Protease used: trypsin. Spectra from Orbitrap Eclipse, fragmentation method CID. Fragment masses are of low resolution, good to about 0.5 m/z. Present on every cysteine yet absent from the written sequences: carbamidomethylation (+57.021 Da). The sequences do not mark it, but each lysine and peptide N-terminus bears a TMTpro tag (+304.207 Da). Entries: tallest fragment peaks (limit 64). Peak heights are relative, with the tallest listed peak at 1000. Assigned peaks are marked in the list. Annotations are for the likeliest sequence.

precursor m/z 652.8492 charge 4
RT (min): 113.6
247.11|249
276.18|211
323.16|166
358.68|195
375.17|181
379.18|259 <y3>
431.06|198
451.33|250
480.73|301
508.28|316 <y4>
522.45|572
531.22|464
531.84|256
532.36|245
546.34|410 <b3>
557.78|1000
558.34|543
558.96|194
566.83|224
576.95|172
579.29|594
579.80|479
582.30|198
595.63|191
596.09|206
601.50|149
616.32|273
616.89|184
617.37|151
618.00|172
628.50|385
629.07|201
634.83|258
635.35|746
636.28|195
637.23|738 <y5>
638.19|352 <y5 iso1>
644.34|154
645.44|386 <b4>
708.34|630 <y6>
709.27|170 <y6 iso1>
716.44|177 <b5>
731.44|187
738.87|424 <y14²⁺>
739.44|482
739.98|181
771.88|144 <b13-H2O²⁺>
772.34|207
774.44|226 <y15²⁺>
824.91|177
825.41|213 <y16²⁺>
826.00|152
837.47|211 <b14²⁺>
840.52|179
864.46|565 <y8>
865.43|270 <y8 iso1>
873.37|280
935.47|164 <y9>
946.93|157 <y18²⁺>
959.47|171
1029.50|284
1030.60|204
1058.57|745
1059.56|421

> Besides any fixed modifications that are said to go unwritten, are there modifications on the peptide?
No, none to report.

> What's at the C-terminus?
R, that is, arginine.

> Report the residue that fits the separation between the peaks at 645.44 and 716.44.
The gap comes to 71.00. The residue that fits is alanine (A), residue mass 71.04.

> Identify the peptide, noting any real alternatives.
VAAVADETAVDTLIAGVAEEFGR
ID confidence: very strong

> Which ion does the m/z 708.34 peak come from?
The peak at m/z 708.34 belongs to y6, i.e. the last 6 residues (AEEFGR), charge 1+.

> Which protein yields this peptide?
3-oxoacyl-[acyl-carrier protein] reductase (KY5_7981c, A0A291QMR7), residues 62 to 84.

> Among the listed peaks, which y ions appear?
y3, y4, y5, y6, y8, y9, y14, y15, y16 and y18.

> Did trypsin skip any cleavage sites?
None.